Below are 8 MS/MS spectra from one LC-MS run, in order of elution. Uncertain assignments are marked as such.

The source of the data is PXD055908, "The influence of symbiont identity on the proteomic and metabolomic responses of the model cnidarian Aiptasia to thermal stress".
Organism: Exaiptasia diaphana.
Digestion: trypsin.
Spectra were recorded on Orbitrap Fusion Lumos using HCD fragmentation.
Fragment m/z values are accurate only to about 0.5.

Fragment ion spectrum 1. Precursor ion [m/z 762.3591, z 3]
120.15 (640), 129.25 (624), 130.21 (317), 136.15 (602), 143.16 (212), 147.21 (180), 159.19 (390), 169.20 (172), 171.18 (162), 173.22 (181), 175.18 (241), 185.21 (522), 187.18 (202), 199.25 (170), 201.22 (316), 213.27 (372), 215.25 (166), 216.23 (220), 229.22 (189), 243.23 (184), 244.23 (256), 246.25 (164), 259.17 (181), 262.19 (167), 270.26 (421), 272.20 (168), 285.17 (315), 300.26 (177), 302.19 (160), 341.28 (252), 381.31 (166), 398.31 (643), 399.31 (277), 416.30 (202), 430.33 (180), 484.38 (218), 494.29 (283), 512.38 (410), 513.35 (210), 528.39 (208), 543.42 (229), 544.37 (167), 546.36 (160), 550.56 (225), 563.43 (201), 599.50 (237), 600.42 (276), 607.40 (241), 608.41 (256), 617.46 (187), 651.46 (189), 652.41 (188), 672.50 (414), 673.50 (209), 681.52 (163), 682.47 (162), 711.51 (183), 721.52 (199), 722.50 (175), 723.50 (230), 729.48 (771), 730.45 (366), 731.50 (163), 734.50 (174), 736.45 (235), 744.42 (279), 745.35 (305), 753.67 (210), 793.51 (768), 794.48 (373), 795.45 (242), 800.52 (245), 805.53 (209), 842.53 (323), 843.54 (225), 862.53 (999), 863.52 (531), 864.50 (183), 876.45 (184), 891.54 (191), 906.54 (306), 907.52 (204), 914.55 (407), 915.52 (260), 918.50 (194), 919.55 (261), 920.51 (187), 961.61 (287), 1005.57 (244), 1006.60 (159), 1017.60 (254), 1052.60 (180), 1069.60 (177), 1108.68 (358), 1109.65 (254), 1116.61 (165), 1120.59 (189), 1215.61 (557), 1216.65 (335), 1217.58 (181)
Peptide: RQNIC[Carbamidomethyl]QNWDYLGELTM[Oxidation]AR via the M+1 peak, 0.99
Fragment ions:
129.25  a1
136.15  imm. Y
143.16  b2++
159.19  imm. W
175.18  y1
229.22  y2-NH3
246.25  y2
285.17  b2
381.31  b3-H2O
484.38  a4
494.29  y4
512.38  b4
599.50  b9-H2O++
607.40  y5
608.41  b9++
672.50  b5
673.50  b5 isotope
736.45  y6
793.51  y7
794.48  y7 isotope
800.52  b6
906.54  y8
907.52  y8 isotope
914.55  b7
915.52  b7 isotope
1052.60  y9-NH3
1069.60  y9
1215.61  b9
1216.65  b9 isotope

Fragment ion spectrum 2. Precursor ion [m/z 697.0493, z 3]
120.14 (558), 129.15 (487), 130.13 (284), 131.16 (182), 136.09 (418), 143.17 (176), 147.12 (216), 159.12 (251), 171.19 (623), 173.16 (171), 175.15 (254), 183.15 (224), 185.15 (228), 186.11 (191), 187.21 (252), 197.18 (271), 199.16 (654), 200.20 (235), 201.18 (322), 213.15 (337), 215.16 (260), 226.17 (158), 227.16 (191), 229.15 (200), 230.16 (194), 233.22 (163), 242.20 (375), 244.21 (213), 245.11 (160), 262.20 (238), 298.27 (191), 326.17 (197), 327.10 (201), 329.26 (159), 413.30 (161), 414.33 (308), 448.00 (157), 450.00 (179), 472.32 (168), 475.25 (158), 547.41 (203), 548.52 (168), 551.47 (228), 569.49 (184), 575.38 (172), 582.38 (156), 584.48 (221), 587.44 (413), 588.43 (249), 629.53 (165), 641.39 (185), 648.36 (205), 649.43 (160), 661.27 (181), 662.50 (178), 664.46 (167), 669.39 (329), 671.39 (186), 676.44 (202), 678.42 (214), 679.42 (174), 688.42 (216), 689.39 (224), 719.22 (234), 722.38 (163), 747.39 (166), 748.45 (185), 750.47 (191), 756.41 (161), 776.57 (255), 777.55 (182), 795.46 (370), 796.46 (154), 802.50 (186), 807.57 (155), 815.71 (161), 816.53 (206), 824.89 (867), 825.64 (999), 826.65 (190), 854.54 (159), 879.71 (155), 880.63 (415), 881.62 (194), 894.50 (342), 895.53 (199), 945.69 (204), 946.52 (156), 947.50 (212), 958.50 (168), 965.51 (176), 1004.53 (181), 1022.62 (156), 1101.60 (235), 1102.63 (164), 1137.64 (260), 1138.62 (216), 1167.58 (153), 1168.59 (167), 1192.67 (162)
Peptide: VVLQPDISVDKVFTGEVSR via the M+1 peak, 0.99
Fragment ions:
120.14  imm. F
171.19  a2
175.15  y1
199.16  b2
244.21  y2-H2O
262.20  y2
472.32  y4-H2O
547.41  y5
569.49  y10++
648.36  y6
719.22  y13++
748.45  b7-NH3
776.57  y14++
795.46  y7
796.46  y7 isotope
824.89  y15++
894.50  y8
895.53  y8 isotope
945.69  y17++
1022.62  y9
1137.64  y10
1138.62  y10 isotope

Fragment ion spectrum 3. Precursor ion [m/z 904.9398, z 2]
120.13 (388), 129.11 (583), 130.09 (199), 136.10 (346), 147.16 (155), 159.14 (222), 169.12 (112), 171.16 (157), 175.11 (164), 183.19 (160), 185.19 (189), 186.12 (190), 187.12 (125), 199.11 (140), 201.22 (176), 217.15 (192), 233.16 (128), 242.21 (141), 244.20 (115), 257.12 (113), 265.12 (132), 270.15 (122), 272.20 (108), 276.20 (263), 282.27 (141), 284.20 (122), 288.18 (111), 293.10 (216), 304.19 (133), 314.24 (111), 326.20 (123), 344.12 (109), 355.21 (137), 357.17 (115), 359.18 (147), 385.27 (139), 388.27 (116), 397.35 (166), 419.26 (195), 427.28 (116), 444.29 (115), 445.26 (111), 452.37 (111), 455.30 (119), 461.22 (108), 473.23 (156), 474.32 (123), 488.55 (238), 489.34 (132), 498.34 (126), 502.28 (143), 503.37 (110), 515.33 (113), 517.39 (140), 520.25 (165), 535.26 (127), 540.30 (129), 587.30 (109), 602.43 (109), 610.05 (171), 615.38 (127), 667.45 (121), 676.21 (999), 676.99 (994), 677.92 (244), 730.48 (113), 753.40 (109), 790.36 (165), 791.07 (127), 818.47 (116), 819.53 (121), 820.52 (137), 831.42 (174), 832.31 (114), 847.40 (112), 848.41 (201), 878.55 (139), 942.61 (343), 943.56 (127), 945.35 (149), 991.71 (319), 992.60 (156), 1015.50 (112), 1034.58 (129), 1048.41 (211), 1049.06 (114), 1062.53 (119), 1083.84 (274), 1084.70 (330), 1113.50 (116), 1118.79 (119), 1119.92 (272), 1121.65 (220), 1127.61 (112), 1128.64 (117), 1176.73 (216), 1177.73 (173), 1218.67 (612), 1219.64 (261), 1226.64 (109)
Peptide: [Carbamidomethyl]-VFDTINALC[Carbamidomethyl]DEDLVK, 0.70
Fragment ions:
120.13  imm. F
129.11  a1
147.16  y1
276.20  a2
304.19  b2
419.26  b3
502.28  b4-H2O
520.25  b4
615.38  b5-H2O
730.48  b6-NH3
818.47  b7
878.55  y7
991.71  y8
992.60  y8 isotope
1062.53  y9
1176.73  y10
1177.73  y10 isotope

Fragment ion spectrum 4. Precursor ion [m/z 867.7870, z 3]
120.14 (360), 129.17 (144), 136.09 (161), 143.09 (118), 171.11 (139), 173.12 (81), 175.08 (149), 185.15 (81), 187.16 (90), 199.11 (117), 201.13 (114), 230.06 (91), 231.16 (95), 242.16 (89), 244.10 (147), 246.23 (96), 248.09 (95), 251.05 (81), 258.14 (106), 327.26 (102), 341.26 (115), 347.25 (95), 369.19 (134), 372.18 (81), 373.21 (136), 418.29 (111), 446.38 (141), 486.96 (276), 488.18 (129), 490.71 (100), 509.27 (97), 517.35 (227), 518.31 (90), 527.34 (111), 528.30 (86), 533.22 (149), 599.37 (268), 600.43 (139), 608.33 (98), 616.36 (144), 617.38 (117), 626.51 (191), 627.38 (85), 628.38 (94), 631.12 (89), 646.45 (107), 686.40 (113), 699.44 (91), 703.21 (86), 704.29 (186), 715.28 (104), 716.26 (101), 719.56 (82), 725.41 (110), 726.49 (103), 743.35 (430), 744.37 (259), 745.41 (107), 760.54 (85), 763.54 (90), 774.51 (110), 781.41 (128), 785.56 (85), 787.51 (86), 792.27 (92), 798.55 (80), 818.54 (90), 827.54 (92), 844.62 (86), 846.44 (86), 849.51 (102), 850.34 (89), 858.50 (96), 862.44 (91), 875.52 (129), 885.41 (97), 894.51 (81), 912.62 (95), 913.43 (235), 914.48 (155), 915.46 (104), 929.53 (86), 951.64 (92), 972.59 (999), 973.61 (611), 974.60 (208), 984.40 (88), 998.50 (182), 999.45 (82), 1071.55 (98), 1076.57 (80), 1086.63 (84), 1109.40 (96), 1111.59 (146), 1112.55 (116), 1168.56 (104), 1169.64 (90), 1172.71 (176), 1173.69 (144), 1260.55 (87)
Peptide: GIPC[Carbamidomethyl]DC[Carbamidomethyl]PIPTGLFTVPTQSIVVTK via the M+1 peak, 0.99
Fragment ions:
120.14  imm. F
129.17  y1-H2O
171.11  b2
231.16  y2-NH3
248.09  y2
347.25  y3
446.38  y4
646.45  y6
703.21  b6
774.51  y7
844.62  y16++
858.50  y8-NH3
875.52  y8
885.41  a8
913.43  b8
914.48  b8 isotope
972.59  y9
973.61  y9 isotope
1111.59  b10
1112.55  b10 isotope
1168.56  b11
1169.64  b11 isotope
1172.71  y11
1173.69  y11 isotope

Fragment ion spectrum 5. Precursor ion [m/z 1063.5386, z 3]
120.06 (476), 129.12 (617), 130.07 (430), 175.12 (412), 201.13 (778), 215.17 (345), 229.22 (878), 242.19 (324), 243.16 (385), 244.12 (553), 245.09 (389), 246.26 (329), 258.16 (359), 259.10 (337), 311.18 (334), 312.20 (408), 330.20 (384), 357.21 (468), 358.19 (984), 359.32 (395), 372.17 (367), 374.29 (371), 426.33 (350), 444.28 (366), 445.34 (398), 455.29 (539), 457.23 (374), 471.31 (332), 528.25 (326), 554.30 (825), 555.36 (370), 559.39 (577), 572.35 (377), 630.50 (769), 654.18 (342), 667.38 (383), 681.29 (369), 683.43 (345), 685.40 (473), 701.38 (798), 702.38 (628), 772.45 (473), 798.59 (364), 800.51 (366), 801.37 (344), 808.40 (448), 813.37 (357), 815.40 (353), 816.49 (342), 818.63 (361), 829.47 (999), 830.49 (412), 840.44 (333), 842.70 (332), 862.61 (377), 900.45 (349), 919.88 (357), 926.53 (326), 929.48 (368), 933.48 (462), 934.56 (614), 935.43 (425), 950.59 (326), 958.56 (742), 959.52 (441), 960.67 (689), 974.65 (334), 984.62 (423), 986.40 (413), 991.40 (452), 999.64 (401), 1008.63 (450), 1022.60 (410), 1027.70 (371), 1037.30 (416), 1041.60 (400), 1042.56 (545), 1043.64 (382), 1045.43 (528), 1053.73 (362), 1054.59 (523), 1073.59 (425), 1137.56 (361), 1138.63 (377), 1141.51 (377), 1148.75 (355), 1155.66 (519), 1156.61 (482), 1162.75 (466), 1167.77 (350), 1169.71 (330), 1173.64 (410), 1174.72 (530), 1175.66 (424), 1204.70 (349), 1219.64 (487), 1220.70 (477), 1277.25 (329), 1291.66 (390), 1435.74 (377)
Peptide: VEELTLDLEILKNEISEGGM[Oxidation]EGAAANAQVK via the M+1 peak, 0.98
Fragment ions:
129.12  y1-H2O
201.13  a2
246.26  y2
330.20  a3
358.19  b3
374.29  y3
445.34  y4
471.31  b4
559.39  y5
572.35  b5
630.50  y6
683.43  y7-H2O
685.40  b6
701.38  y7
772.45  y8
800.51  b7
829.47  y9
830.49  y9 isotope
958.56  y10
959.52  y10 isotope
960.67  y19++
1042.56  b9
1043.64  b9 isotope
1073.59  y21++
1155.66  b10
1219.64  y13
1435.74  y15

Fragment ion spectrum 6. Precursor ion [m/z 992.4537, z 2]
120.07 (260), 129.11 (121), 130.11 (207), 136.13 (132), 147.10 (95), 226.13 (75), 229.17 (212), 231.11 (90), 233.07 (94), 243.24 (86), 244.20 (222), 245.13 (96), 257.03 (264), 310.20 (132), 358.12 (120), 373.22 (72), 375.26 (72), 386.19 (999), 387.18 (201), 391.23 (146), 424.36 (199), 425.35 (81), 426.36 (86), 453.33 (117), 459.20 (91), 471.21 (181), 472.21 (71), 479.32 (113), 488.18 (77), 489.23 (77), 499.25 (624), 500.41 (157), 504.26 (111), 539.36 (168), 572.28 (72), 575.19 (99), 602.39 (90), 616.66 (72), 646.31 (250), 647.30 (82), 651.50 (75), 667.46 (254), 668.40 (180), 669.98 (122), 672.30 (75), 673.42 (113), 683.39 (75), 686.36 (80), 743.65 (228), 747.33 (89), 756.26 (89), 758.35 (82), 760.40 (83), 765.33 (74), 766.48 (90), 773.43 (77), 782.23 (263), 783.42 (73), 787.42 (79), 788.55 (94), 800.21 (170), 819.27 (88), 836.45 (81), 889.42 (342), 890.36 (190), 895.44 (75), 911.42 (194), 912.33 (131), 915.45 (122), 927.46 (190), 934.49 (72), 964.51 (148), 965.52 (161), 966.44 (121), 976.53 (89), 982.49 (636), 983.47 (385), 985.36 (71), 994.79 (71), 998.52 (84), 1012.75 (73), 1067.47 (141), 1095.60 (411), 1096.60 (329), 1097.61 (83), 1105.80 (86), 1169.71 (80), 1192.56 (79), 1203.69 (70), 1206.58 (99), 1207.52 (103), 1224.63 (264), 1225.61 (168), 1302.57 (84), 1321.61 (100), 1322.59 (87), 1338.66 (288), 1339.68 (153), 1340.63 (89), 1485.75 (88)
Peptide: C[Pyro-carbamidomethyl]LELFNEIAEDKDNYK, 0.70
Fragment ions:
120.07  imm. F
129.11  y1-H2O
130.11  y1-NH3
136.13  imm. Y
147.10  y1
229.17  a2
257.03  b2
310.20  y2
358.12  a3
386.19  b3
387.18  b3 isotope
424.36  y3
471.21  a4
499.25  b4
500.41  b4 isotope
539.36  y4
646.31  b5
647.30  b5 isotope
667.46  y5
669.98  y11++
743.65  y12++
760.40  b6
765.33  y6-NH3
800.21  y13++
889.42  b7
890.36  b7 isotope
911.42  y7
912.33  y7 isotope
964.51  y8-H2O
982.49  y8
985.36  b8-NH3
1095.60  y9
1096.60  y9 isotope
1206.58  y10-H2O
1224.63  y10
1225.61  y10 isotope
1321.61  y11-NH3
1322.59  y11-NH3 isotope
1338.66  y11
1339.68  y11 isotope
1485.75  y12

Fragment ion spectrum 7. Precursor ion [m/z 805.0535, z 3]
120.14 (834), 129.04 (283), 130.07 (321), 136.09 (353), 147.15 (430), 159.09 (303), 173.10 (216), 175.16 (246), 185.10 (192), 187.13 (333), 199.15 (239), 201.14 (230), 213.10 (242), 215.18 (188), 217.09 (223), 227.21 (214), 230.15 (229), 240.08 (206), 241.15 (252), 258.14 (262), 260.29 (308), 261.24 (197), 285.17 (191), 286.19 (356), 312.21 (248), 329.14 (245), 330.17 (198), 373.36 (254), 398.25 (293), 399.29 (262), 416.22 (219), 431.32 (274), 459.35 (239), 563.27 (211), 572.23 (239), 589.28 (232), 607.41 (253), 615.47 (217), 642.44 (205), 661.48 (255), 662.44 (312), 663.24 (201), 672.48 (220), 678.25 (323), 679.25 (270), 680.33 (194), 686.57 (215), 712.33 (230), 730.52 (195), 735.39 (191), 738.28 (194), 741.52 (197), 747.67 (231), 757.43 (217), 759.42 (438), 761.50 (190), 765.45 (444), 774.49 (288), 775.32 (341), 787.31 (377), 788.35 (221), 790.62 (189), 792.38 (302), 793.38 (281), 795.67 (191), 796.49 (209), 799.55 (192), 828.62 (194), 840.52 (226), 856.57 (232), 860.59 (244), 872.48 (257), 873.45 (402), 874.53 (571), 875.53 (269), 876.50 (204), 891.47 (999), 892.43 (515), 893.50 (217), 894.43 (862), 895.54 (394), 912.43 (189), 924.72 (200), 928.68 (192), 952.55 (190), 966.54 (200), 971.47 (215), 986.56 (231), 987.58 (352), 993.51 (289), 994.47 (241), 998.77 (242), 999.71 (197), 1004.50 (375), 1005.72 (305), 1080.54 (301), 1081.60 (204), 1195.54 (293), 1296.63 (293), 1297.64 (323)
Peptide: [Carbamidomethyl]-SGTIFDNVLITDSVESAEEMAK, 0.30
Fragment ions:
120.14  imm. F
130.07  y1-NH3
147.15  y1
175.16  y3++
201.14  y2-NH3
285.17  b3-H2O
398.25  b4-H2O
416.22  b4
563.27  b5
589.28  y5-H2O or y11-H2O++
607.41  y5
678.25  y6 or b6
765.45  y7
775.32  b7-NH3
792.38  b7
873.45  b8-H2O
891.47  b8
892.43  b8 isotope
894.43  y8
895.54  y8 isotope
986.56  b9-H2O
993.51  y9
1004.50  b9
1080.54  y10
1081.60  y10 isotope
1195.54  y11
1296.63  y12

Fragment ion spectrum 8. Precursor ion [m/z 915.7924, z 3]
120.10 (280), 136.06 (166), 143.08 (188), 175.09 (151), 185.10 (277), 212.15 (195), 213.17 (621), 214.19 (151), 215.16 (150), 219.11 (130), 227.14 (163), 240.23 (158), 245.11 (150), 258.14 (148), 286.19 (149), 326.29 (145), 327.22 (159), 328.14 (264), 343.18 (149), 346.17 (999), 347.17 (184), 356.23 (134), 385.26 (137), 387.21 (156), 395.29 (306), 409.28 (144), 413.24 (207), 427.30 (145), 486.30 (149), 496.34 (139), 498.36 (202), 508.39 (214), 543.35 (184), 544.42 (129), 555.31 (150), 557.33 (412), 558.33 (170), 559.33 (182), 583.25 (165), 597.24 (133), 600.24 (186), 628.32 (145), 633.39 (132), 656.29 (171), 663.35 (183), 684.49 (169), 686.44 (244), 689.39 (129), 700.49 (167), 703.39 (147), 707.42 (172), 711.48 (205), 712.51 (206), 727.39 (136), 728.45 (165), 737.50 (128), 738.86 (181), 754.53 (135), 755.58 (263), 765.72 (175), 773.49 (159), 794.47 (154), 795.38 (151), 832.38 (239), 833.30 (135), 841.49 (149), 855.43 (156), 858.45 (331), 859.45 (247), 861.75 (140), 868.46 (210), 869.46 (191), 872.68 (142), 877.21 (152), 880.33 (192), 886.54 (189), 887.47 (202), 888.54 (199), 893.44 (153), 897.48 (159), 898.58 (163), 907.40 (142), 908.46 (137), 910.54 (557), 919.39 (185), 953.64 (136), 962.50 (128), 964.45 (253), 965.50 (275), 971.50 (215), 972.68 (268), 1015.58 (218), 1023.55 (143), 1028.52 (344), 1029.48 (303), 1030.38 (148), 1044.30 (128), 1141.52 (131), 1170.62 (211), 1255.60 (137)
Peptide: ELGLFGLQIPEEYGGLGLM[Oxidation]NTSYAR via the M+1 peak, 0.98
Fragment ions:
120.10  imm. F
136.06  imm. Y
175.09  y1
385.26  a4
395.29  b4-H2O
409.28  y3
413.24  b4
486.30  y8++ or b9++
496.34  y4
597.24  y5
628.32  y12++
711.48  y6
841.49  b8-NH3
858.45  b8 or y7
887.47  y16++ or b17++
971.50  y8
1028.52  y9
1141.52  y10
1255.60  y12